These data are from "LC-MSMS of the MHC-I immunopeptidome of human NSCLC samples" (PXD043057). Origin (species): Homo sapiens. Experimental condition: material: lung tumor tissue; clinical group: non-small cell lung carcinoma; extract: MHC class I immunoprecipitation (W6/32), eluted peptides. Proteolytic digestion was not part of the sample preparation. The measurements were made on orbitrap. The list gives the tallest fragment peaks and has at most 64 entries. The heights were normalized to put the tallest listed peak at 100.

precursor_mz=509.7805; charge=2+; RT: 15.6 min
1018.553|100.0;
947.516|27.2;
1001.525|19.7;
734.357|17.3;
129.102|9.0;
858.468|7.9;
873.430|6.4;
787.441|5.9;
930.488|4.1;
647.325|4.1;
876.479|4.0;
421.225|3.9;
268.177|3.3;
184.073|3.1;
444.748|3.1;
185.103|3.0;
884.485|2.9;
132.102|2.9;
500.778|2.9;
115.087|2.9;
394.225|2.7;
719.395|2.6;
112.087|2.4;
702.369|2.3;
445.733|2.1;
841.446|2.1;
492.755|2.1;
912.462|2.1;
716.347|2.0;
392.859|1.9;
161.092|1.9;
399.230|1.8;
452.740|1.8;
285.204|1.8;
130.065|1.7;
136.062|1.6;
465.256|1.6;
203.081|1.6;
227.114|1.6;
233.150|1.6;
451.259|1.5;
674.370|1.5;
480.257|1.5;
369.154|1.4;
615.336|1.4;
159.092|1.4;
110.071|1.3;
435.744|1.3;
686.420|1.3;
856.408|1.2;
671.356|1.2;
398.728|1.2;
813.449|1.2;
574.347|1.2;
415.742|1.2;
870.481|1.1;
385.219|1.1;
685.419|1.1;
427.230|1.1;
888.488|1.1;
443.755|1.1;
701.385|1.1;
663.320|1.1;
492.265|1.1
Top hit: KRSGWSRAA
Estimated confidence: 99%
Runners-up: nothing close
Monoisotopic mass: 1017.5468 Da | Intensity explained: 55% | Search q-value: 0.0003 | Protein's organism: Homo sapiens | Observed mass: 1017.546 Da | Residues the ladder does not order: G4-W5
Peaks accounted for:
* 1018.553 = prec
* 734.357 = y7
* 858.468 = b7
* 873.430 = y8-NH3
* 647.325 = y6
* 421.225 = b7-NH3++
* 268.177 = b2-NH3
* 500.778 = prec-H2O++
* 112.087 = imm R-NH3
* 702.369 = b6
* 445.733 = y8++
* 841.446 = b7-NH3
* 716.347 = y7-H2O
* 161.092 = y2
* 285.204 = b2
* 465.256 = b8++
* 674.370 = a6
* 615.336 = b5
* 159.092 = imm W